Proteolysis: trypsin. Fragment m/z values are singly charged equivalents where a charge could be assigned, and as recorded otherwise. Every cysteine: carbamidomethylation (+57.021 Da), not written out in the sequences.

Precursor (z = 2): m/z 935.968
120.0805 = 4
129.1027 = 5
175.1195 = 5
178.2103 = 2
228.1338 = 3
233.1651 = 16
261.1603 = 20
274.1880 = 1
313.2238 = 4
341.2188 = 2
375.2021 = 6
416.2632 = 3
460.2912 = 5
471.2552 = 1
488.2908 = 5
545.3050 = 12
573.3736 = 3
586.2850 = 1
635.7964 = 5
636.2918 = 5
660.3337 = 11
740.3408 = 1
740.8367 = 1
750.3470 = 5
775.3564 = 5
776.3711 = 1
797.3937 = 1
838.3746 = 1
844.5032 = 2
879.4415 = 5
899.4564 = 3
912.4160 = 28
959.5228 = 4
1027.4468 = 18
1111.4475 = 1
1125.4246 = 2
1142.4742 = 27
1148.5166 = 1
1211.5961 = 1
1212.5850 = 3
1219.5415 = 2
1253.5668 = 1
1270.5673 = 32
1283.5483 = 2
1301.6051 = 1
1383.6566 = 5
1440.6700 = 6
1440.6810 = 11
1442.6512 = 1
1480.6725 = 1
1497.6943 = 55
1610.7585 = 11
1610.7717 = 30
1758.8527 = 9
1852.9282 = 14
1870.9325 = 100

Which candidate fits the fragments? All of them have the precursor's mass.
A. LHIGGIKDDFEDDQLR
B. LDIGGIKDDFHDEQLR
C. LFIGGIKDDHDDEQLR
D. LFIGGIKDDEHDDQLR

It's C: LFIGGIKDDHDDEQLR. The b and y ion matches total 4 for A, 7 for B, 19 for C and 16 for D.

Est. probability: 99%
Peak assignments: F immonium at 120.0805 | y1 at 175.1195 | int. IGG at 228.1338 | a2 at 233.1651 | b2 at 261.1603 | int. IGGI at 341.2188 | int. FIGG at 375.2021 | y3 at 416.2632 | a5 at 460.2912 | b9-H2O 2+ at 471.2552 | b5 at 488.2908 | y4 at 545.3050 | y10 2+ at 635.7964 | y5 at 660.3337 | y13-H2O 2+ at 740.3408 | y13-NH3 2+ at 740.8367 | y6 at 775.3564 | b8 at 844.5032 | y7 at 912.4160 | b9 at 959.5228 | y8 at 1027.4468 | y9 at 1142.4742 | b11 at 1211.5961 | y10 at 1270.5673 | y11 at 1383.6566 | y12 at 1440.6700 | y13-NH3 at 1480.6725 | y13 at 1497.6943 | y14 at 1610.7717 | precursor at 1870.9325